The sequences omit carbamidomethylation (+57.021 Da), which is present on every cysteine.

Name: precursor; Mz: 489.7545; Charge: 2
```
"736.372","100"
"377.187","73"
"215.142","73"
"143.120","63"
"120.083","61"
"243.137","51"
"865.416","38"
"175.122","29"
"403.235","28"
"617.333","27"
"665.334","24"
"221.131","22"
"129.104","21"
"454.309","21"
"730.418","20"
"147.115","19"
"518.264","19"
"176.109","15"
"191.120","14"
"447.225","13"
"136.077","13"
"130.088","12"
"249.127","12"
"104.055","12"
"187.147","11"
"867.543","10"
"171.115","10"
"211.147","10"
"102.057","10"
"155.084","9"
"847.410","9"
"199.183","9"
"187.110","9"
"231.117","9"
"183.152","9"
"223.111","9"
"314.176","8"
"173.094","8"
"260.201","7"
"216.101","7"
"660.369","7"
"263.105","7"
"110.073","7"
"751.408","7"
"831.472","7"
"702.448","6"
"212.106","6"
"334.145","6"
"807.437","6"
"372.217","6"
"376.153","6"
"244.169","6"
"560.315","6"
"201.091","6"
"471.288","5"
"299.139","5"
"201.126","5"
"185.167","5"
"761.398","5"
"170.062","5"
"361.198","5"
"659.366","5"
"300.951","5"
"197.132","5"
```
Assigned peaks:
102.057 → Imm-E
120.083 → Imm-F
173.094 → EA-CO internal
175.122 → y1
201.091 → EA internal
215.142 → a2
243.137 → b2
263.105 → FD internal
314.176 → b3
334.145 → AFD internal
403.235 → y3
518.264 → y4
665.334 → y5
736.372 → y6
847.410 → y7-H2O
865.416 → y7
Peptide matches:
1. IEAFDIDR: almost certain
Calculated mass: 977.4818 Da
Matched intensity: 45%
Bonds covered: 6 of 7
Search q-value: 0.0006
Taxon: Carnobacterium maltaromaticum
Precursor neutral mass: 977.494 Da

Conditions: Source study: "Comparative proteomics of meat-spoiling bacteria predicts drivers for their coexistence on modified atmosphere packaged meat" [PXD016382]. The sample: material: bacterial cells; medium: meat simulation medium; time: exponential growth phase. Proteolysis: trypsin. Acquisition details: instrument Q Exactive HF-X, fragmentation HCD.